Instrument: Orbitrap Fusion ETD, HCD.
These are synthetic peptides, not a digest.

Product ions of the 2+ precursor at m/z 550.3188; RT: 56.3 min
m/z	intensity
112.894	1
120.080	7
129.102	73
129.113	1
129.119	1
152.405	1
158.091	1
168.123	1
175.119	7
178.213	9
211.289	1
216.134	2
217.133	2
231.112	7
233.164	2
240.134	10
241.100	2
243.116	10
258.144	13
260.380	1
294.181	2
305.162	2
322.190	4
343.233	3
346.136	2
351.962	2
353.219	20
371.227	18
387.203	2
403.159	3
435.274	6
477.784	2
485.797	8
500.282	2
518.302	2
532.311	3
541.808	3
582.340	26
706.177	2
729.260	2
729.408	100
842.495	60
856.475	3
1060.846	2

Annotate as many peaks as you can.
[(175.119, "y1 +R"), (322.190, "y2 +F"), (435.274, "y3 +L"), (582.340, "y4 +F"), (729.408, "y5 +F"), (842.495, "y6 +I"), (485.797, "y7(2+) +K"), (258.144, "b2 +[Acetyl]-SK"), (371.227, "b3 +I"), (518.302, "b4 +F"), (158.091, "y1-17"), (305.162, "y2-17"), (240.134, "b2-18"), (353.219, "b3-18"), (500.282, "b4-18"), (343.233, "a3"), (541.808, "precursor-17(2+)"), (120.080, "imm. F"), (129.113, "imm. R")]

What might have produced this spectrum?
#1 [Acetyl]-SKIFFLFR (probable, 85%)

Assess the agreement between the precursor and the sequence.
Calculated m/z 550.3186 implies an error of +0.4 ppm.